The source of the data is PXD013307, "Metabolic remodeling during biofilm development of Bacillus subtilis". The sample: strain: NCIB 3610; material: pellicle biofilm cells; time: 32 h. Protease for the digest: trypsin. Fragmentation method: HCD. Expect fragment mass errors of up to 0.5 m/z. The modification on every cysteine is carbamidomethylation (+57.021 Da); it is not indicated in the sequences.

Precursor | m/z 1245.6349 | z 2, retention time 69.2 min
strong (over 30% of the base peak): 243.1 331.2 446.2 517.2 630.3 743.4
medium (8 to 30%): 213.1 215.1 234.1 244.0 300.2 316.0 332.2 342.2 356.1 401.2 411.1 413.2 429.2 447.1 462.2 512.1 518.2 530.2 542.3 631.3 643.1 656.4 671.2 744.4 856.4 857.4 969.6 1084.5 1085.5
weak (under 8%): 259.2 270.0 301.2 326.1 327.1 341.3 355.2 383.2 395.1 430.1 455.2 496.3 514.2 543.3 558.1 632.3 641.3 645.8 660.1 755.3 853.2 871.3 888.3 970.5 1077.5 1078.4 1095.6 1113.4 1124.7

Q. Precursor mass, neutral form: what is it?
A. 2489.255 Da. Working: subtract the proton mass 1.00728 from the m/z, then multiply by 2.

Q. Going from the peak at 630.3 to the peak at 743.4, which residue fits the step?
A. The residue mass of leucine or isoleucine (L/I) is 113.1, which matches the gap of 113.1.

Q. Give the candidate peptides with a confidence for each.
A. IELGEETNDELYDLLLLADPSK - 99%

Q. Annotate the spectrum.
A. 331.2: y3+, 243.1: b2+, 630.3: y6+, 517.2: y5+, 446.2: y4+, 743.4: y7+, 429.2: y4-NH3+, 631.3: y6+ isotope, 1084.5: y10+, 856.4: y8+, 518.2: y5+ isotope, 215.1: a2+, 969.6: y9+, 413.2: b4+, 356.1: b3+, 542.3: b5+, 447.1: y4+ isotope, 234.1: y2+, 671.2: b6+, 514.2: a5+, 1113.4: b10-NH3+, 970.5: y9+ isotope, 395.1: b4-H2O+, 1124.7: y20++, 430.1: y4-NH3+ isotope, 755.3: b7-NH3+

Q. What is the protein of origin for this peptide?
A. Uncharacterized N-acetyltransferase YvbK (yvbK, O32248), residues 8 to 29.

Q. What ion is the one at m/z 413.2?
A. mz=413.2; ion=b4+; description=the first 4 residues (IELG), charge 1+